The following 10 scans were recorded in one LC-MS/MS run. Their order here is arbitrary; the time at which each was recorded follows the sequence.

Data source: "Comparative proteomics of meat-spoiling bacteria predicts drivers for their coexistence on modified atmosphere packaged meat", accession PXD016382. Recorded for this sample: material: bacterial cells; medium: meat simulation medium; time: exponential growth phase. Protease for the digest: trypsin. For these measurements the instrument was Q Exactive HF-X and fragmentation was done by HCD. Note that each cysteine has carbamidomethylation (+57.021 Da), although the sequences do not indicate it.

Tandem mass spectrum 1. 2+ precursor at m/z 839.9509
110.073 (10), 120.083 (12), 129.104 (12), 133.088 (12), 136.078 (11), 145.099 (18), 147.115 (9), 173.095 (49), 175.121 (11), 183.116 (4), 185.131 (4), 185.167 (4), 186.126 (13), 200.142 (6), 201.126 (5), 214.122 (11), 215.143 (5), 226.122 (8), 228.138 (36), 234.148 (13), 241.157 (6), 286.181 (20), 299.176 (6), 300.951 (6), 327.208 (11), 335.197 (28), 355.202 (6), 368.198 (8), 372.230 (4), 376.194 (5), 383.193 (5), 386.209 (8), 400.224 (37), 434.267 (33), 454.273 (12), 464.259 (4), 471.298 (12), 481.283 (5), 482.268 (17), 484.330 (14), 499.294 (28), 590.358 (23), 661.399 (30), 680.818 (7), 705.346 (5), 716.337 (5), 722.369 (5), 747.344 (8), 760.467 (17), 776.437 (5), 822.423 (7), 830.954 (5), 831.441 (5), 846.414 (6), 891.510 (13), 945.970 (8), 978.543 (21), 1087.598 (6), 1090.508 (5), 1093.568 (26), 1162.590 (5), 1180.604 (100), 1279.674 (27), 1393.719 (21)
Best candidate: TALNVSDSMVAGVVTSK
Conf.: 0.99
Alternative assignments: none
Peak identities:
| m/z | ion |
|---|---|
| 129.10 | y1-18 |
| 145.10 | a2 |
| 147.12 | y1 |
| 173.10 | b2 |
| 183.12 | internal VT-18 |
| 185.13 | internal AL |
| 186.13 | internal NV-28 |
| 200.14 | internal LN-28 |
| 201.13 | internal VT |
| 214.12 | internal NV |
| 228.14 | internal LN |
| 234.15 | y2 |
| 286.18 | b3 |
| 299.18 | internal ALN |
| 327.21 | internal LNV |
| 335.20 | y3 |
| 372.23 | a4 |
| 400.22 | b4 |
| 434.27 | y4 |
| 471.30 | a5 |
| 481.28 | b5-18 |
| 482.27 | b5-17 |
| 499.29 | b5 |
| 590.36 | y6 |
| 661.40 | y7 |
| 760.47 | y8 |
| 831.44 | precursor-17^2 |
| 891.51 | y9 |
| 978.54 | y10 |
| 1093.57 | y11 |
| 1162.59 | y12-18 |
| 1180.60 | y12 |
| 1279.67 | y13 |
| 1393.72 | y14 |
Elution time: 50.8 minutes

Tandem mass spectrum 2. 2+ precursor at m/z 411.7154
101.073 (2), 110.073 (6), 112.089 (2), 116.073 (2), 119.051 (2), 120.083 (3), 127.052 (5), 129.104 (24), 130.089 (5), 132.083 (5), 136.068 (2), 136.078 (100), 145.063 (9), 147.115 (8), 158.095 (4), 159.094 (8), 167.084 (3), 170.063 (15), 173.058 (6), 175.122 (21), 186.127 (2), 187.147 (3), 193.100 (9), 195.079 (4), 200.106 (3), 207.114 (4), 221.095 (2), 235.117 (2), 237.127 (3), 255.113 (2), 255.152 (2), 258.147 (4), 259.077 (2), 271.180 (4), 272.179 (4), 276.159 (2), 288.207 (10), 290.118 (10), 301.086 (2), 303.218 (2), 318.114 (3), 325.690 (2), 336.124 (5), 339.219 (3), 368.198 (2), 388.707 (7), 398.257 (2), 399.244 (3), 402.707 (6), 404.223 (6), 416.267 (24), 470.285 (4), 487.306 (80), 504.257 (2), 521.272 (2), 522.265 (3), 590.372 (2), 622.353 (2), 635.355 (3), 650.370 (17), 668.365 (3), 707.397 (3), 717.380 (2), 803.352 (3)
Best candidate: DGYAQIR
Conf.: 0.99
Alternative assignments: none
Peak identities:
| m/z | ion |
|---|---|
| 101.07 | imm. Q |
| 112.09 | imm. R-17 |
| 136.08 | imm. Y |
| 145.06 | a2 |
| 158.10 | y1-17 |
| 173.06 | b2 |
| 175.12 | y1 |
| 193.10 | internal GY-28 |
| 200.11 | internal AQ |
| 221.10 | internal GY |
| 271.18 | y2-17 |
| 288.21 | y2 |
| 318.11 | b3-18 |
| 325.69 | y5^2 |
| 336.12 | b3 |
| 398.26 | y3-18 |
| 399.24 | y3-17 |
| 402.71 | precursor-18^2 |
| 416.27 | y3 |
| 487.31 | y4 |
| 650.37 | y5 |
| 707.40 | y6 |
Elution time: 31.0 minutes

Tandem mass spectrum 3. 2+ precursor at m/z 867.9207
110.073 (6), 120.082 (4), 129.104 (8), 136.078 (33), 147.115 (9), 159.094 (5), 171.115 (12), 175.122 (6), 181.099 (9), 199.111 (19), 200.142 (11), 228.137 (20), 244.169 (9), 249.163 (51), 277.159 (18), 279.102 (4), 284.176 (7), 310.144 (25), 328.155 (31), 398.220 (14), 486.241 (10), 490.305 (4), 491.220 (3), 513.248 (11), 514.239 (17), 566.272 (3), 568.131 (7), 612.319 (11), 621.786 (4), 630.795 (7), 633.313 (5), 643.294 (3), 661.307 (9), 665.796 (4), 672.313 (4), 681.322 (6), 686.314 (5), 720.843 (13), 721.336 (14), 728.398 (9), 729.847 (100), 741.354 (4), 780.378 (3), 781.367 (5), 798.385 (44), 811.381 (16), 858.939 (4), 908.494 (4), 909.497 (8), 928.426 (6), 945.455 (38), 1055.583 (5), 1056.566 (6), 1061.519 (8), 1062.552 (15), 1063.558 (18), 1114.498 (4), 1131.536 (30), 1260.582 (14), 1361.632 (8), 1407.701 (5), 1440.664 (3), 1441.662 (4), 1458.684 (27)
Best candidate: IYPTEWFGEVDNHK
Conf.: 0.99
Alternative assignments: none
Peak identities:
| m/z | ion |
|---|---|
| 110.07 | imm. H |
| 120.08 | imm. F |
| 129.10 | y1-18 |
| 136.08 | imm. Y |
| 147.12 | y1 |
| 159.09 | imm. W |
| 171.12 | internal PT-28 |
| 181.10 | internal PT-18 |
| 199.11 | internal PT |
| 249.16 | a2 |
| 277.16 | b2 |
| 284.18 | y2 |
| 310.14 | internal PTE-18 |
| 328.16 | internal PTE |
| 398.22 | y3 |
| 491.22 | internal YPTE |
| 513.25 | y4 |
| 514.24 | internal PTEW |
| 566.27 | y9^2 |
| 612.32 | y5 |
| 621.79 | y10-18^2 |
| 630.80 | y10^2 |
| 661.31 | internal PTEWF |
| 672.31 | y11-18^2 |
| 681.32 | y11^2 |
| 720.84 | y12-18^2 |
| 721.34 | y12-17^2 |
| 729.85 | y12^2 |
| 780.38 | y7-18 |
| 798.39 | y7 |
| 811.38 | y13^2 |
| 928.43 | y8-17 |
| 945.46 | y8 |
| 1131.54 | y9 |
| 1260.58 | y10 |
| 1361.63 | y11 |
| 1440.66 | y12-18 |
| 1441.66 | y12-17 |
| 1458.68 | y12 |
Elution time: 51.9 minutes

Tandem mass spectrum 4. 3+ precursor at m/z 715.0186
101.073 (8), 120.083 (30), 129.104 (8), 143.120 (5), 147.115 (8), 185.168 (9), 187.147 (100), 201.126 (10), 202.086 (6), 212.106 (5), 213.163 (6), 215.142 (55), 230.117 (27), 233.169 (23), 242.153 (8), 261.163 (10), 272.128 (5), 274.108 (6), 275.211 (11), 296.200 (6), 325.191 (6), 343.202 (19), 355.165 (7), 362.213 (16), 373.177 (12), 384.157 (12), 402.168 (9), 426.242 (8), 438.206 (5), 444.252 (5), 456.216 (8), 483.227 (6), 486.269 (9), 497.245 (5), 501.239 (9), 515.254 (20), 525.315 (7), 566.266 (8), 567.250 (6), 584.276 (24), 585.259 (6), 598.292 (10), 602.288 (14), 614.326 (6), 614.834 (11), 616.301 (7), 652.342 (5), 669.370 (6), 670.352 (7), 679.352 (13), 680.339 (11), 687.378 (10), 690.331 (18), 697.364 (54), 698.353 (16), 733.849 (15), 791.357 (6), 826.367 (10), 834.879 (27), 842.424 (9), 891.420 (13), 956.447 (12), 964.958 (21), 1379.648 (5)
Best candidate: TLFLSDSPYNYSNNHDKK
Conf.: 0.99
Alternative assignments: none
Peak identities:
| m/z | ion |
|---|---|
| 120.08 | imm. F |
| 129.10 | y1-18 |
| 147.12 | y1 |
| 187.15 | a2 |
| 201.13 | internal LS |
| 202.09 | internal SN |
| 215.14 | b2 |
| 233.17 | internal LF-28 |
| 261.16 | internal LF |
| 275.21 | y2 |
| 362.21 | b3 |
| 690.33 | y11^2 |
| 733.85 | y12^2 |
| 791.36 | y13^2 |
| 826.37 | y14-17^2 |
| 834.88 | y14^2 |
| 842.42 | y7 |
| 891.42 | y15^2 |
| 956.45 | y16-17^2 |
| 964.96 | y16^2 |
| 1379.65 | y11 |
Elution time: 42.8 minutes

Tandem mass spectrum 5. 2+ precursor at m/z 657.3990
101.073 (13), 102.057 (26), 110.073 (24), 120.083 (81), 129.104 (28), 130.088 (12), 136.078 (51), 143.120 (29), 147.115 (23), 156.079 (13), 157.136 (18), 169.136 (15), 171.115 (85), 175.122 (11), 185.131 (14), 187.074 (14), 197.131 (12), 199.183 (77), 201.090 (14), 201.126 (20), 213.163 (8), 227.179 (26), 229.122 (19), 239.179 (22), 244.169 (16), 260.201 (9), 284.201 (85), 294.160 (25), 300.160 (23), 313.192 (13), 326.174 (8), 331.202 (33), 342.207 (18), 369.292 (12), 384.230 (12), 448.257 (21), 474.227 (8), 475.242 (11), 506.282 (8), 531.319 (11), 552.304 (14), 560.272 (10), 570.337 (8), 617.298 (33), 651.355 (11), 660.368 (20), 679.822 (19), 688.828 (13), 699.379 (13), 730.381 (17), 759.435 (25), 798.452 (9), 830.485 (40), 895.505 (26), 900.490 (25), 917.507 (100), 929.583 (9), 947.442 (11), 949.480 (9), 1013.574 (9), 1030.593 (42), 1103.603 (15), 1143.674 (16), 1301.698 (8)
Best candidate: VALLSAVETVSPK
Conf.: 0.99
Alternative assignments: none
Peak identities:
| m/z | ion |
|---|---|
| 102.06 | imm. E |
| 129.10 | y1-18 |
| 130.09 | y1-17 |
| 143.12 | a2 |
| 147.12 | y1 |
| 171.12 | b2 |
| 244.17 | y2 |
| 284.20 | b3 |
| 300.16 | internal AVE |
| 313.19 | y3-18 |
| 331.20 | y3 |
| 531.32 | y5 |
| 660.37 | y6 |
| 759.44 | y7 |
| 917.51 | y9 |
| 1013.57 | y10-17 |
| 1030.59 | y10 |
| 1143.67 | y11 |
Elution time: 53.8 minutes

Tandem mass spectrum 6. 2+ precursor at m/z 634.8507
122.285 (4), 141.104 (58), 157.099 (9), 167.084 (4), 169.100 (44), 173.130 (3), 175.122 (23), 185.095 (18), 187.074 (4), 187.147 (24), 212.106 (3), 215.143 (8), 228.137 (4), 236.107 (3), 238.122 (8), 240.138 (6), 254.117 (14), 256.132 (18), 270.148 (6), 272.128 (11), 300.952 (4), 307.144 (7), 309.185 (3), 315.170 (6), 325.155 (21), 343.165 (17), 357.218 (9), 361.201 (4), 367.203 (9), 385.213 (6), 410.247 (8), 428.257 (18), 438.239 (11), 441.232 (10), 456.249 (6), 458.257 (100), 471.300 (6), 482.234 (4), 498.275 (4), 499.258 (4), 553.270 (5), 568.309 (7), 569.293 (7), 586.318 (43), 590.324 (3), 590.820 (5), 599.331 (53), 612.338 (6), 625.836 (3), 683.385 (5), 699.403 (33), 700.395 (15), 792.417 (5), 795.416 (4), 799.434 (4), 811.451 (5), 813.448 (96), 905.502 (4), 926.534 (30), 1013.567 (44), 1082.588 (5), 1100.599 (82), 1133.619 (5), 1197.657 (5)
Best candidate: APSSINLQPWR
Conf.: 0.99
Alternative assignments: none
Peak identities:
| m/z | ion |
|---|---|
| 141.10 | a2 |
| 157.10 | internal PS-28 |
| 167.08 | internal PS-18 |
| 169.10 | b2 |
| 175.12 | y1 |
| 185.10 | internal PS |
| 228.14 | a3 |
| 238.12 | b3-18 |
| 254.12 | internal PSS-18 |
| 256.13 | b3 |
| 272.13 | internal PSS |
| 315.17 | a4 |
| 325.16 | b4-18 |
| 343.17 | b4 |
| 361.20 | y2 |
| 385.21 | internal PSSI |
| 438.24 | b5-18 |
| 441.23 | y3-17 |
| 456.25 | b5 |
| 458.26 | y3 |
| 499.26 | internal PSSIN |
| 553.27 | b6-17 |
| 568.31 | y4-18 |
| 569.29 | y4-17 |
| 586.32 | y4 |
| 590.32 | y10-18^2 |
| 590.82 | y10-17^2 |
| 599.33 | y10^2 |
| 683.39 | b7 |
| 699.40 | y5 |
| 813.45 | y6 |
| 926.53 | y7 |
| 1013.57 | y8 |
| 1082.59 | y9-18 |
| 1100.60 | y9 |
| 1197.66 | y10 |
Likely interfering peptide: TLVNDNIDIITLEHHR, charge 3, m/z 635.01; its peaks: b2 215.14, b4 428.26, y6 792.42, y7 905.50, y9 1133.62
Elution time: 48.5 minutes

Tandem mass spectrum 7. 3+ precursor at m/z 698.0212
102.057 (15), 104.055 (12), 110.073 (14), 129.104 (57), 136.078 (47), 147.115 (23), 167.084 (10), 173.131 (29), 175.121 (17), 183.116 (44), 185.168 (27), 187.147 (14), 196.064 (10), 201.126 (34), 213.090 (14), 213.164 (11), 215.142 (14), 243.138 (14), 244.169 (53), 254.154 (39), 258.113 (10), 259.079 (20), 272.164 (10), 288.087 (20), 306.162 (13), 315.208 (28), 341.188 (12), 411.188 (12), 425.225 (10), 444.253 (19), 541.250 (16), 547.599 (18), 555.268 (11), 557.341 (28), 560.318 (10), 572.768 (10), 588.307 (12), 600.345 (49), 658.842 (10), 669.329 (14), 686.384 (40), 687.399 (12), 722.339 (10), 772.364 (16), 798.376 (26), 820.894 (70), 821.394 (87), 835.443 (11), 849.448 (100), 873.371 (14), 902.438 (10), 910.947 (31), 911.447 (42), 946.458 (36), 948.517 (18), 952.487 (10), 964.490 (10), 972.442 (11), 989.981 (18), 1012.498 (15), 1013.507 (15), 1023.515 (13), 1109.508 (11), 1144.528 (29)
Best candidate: ISAPDKDSESNVYEIEAPK
Conf.: 0.99
Alternative assignments: none
Peak identities:
| m/z | ion |
|---|---|
| 102.06 | imm. E |
| 129.10 | y1-18 |
| 136.08 | imm. Y |
| 147.12 | y1 |
| 173.13 | a2 |
| 183.12 | b2-18 |
| 201.13 | b2 |
| 213.09 | internal PD |
| 215.14 | internal EI-28 |
| 243.14 | internal EI |
| 244.17 | y2 |
| 254.15 | b3-18 |
| 272.16 | b3 |
| 315.21 | y3 |
| 341.19 | internal PDK |
| 425.23 | y7^2 |
| 444.25 | y4 |
| 557.34 | y5 |
| 572.77 | b11^2 |
| 686.38 | y6 |
| 849.45 | y7 |
| 902.44 | y16-17^2 |
| 910.95 | y16^2 |
| 911.45 | y16^2 M+1 |
| 946.46 | y17^2 |
| 948.52 | y8 |
| 989.98 | y18^2 |
| 1144.53 | b11 |
Elution time: 40.3 minutes

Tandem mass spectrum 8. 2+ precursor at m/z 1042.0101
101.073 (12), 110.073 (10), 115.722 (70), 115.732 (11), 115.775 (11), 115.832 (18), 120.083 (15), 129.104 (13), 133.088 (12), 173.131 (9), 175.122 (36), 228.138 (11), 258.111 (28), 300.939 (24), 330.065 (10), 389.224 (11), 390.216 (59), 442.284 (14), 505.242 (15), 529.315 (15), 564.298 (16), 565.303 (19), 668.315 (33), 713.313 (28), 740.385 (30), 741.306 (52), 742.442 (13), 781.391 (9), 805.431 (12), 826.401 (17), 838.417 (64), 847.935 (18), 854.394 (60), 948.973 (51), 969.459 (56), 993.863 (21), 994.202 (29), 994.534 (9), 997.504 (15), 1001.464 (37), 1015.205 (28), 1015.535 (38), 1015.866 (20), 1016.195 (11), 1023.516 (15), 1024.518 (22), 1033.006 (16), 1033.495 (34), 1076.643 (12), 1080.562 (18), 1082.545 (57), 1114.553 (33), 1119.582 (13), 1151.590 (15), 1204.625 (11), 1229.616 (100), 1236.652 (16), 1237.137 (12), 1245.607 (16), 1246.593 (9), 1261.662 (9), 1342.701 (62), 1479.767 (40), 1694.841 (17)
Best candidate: ADAMSQHLFLMGLYDTNR
Conf.: 0.99
Alternative assignments: none
Peak identities:
| m/z | ion |
|---|---|
| 101.07 | imm. Q |
| 110.07 | imm. H |
| 120.08 | imm. F |
| 175.12 | y1 |
| 258.11 | b3 |
| 390.22 | y3 |
| 505.24 | y4 |
| 668.32 | y5 |
| 713.31 | a7 |
| 740.39 | y12^2 |
| 741.31 | b7 |
| 781.39 | y6 |
| 826.40 | a8 |
| 838.42 | y7 |
| 847.94 | y14^2 |
| 854.39 | b8 |
| 948.97 | y16^2 |
| 969.46 | y8 |
| 1001.46 | b9 |
| 1033.01 | precursor-18^2 |
| 1033.50 | precursor-17^2 |
| 1082.55 | y9 |
| 1114.55 | b10 |
| 1229.62 | y10 |
| 1245.61 | b11 |
| 1342.70 | y11 |
| 1479.77 | y12 |
| 1694.84 | y14 |
Elution time: 56.9 minutes

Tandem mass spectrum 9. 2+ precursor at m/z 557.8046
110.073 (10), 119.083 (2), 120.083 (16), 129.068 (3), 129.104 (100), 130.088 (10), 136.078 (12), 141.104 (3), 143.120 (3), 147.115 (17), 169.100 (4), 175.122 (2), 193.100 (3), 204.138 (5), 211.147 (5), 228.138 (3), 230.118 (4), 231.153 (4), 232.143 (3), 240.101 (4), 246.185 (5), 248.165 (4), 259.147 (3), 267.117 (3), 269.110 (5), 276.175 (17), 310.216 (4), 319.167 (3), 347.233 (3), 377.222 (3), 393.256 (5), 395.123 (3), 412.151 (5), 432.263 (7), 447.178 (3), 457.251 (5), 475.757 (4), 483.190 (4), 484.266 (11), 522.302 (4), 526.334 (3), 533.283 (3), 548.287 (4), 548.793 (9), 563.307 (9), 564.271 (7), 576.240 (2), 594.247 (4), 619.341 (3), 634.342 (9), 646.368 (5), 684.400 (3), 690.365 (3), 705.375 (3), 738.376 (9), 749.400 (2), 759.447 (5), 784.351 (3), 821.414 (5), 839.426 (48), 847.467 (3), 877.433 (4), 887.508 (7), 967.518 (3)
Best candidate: FKTSEEFVK
Conf.: 0.90
Alternative assignments: none
Peak identities:
| m/z | ion |
|---|---|
| 120.08 | imm. F |
| 129.10 | y1-18 |
| 130.09 | y1-17 |
| 147.12 | y1 |
| 246.19 | y2 |
| 259.15 | b2-17 |
| 276.18 | b2 |
| 377.22 | b3 |
| 393.26 | y3 |
| 447.18 | internal TSEE |
| 484.27 | y8^2 |
| 522.30 | y4 |
| 548.79 | precursor-18^2 |
| 738.38 | y6 |
| 821.41 | y7-18 |
| 839.43 | y7 |
| 967.52 | y8 |
Elution time: 33.7 minutes

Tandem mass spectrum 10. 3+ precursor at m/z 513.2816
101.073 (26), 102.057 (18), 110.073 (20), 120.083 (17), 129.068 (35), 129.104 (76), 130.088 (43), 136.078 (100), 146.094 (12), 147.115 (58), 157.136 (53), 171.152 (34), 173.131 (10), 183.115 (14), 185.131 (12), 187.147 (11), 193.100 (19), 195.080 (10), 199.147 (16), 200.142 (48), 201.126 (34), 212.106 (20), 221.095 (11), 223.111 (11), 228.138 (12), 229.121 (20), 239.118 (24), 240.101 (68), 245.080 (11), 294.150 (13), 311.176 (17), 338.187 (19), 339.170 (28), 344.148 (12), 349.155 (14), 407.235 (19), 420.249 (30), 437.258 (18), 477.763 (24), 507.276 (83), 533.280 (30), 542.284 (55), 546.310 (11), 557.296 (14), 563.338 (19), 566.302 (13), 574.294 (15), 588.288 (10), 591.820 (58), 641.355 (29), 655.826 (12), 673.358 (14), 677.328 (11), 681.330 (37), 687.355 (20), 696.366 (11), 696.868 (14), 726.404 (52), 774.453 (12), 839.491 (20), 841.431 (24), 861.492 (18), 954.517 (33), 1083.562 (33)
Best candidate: QQVVEDLYRPYK
Conf.: 0.99
Alternative assignments: none
Peak identities:
| m/z | ion |
|---|---|
| 101.07 | a1 |
| 102.06 | imm. E |
| 129.10 | y1-18 |
| 130.09 | y1-17 |
| 136.08 | imm. Y |
| 147.12 | y1 |
| 171.15 | internal VV-28 |
| 199.15 | internal VV |
| 200.14 | internal QV-28 |
| 201.13 | internal VE-28 |
| 228.14 | internal QV |
| 229.12 | internal VE |
| 239.12 | b2-18 |
| 240.10 | b2-17 |
| 245.08 | internal ED |
| 338.19 | b3-18 |
| 339.17 | b3-17 |
| 344.15 | internal VED |
| 407.24 | y3 |
| 420.25 | y6^2 |
| 437.26 | b4-18 |
| 477.76 | y7^2 |
| 507.28 | precursor-18^3 |
| 533.28 | y8-18^2 |
| 542.28 | y8^2 |
| 546.31 | y4-17 |
| 557.30 | b9-18^2 |
| 563.34 | y4 |
| 566.30 | b9^2 |
| 591.82 | y9^2 |
| 641.36 | y10^2 |
| 681.33 | b6-18 |
| 687.36 | b11-18^2 |
| 696.37 | b11^2 |
| 696.87 | y11-17^2 |
| 726.40 | y5 |
| 839.49 | y6 |
| 954.52 | y7 |
| 1083.56 | y8 |
Elution time: 40.9 minutes